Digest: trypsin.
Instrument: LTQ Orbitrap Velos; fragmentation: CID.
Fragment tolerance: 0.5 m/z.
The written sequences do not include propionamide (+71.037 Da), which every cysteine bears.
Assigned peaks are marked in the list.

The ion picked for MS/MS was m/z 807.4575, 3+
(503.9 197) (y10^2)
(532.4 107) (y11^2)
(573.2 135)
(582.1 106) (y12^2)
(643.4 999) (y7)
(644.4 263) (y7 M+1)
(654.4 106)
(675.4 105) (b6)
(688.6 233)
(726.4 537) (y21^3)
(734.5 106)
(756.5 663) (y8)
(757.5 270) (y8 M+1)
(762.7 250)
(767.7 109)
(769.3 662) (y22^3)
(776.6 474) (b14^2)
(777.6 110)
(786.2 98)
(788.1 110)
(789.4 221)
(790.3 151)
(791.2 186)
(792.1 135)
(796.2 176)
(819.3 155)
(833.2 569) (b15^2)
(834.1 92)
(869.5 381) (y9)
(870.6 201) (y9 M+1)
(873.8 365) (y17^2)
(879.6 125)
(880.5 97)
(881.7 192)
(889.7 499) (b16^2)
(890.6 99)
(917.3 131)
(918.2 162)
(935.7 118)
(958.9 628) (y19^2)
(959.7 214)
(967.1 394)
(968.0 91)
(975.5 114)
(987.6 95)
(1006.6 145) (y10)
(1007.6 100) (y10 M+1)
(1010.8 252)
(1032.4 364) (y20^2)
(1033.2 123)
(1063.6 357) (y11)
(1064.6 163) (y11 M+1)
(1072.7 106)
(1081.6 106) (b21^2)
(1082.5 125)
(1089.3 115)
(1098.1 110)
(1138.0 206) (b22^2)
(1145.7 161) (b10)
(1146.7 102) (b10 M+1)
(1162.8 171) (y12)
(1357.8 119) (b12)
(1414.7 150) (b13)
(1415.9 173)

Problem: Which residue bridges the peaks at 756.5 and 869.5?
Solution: A difference of 113.0 is observed; it matches leucine or isoleucine (L/I), residue mass 113.1.

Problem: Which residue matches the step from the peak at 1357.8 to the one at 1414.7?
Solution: With a residue mass of 57.0, glycine (G) matches the gap of 56.9.

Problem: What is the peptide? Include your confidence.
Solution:
1) DELFGLKENVIVGHLIPAGTGLK (99%)

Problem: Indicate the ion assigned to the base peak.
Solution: The peak at m/z 643.4 is the ion y7, which here means the last 7 residues (PAGTGLK), charge 1+.

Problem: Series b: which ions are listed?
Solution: b6, b10, b12, b13, b14, b15, b16, b21 and b22.

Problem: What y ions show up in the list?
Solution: y7, y8, y9, y10, y11, y12, y17, y19, y20, y21 and y22.

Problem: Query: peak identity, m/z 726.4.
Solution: m/z 726.4: y21^3, the last 21 residues (LFGLKENVIVGHLIPAGTGLK), charge 3+.